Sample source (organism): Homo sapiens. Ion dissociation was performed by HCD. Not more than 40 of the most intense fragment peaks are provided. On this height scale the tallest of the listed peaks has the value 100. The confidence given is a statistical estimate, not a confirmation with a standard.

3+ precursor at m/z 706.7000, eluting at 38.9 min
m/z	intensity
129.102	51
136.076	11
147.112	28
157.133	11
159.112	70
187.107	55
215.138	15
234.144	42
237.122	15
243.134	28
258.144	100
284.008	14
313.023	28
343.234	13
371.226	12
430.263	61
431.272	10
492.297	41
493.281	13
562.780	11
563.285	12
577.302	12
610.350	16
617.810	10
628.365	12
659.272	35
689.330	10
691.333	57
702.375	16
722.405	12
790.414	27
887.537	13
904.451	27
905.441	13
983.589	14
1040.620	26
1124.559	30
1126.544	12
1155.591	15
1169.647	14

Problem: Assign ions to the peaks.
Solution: 147.112 y1; 234.144 y2; 430.263 y4; 577.302 y5; 691.333 y6; 790.414 y7; 904.451 y8; 689.330 y14^2; 187.107 b2; 258.144 b3; 371.226 b4; 628.365 b7; 129.102 y1-H2O; 610.350 b7-H2O; 159.112 a2; 343.234 a4; 215.138 internal LT

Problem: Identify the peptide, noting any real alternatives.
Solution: SVALTGVLSGNGGTNVNM[Oxidation]PVSK (high)

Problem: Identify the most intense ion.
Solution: What appears at m/z 258.144 is b3, namely the first 3 residues (SVA), charge 1+.

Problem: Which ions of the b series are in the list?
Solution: b2, b3, b4 and b7.

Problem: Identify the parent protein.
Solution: YTH domain-containing family protein 1 (YTHDF1, Q9BYJ9), residues 209 to 230.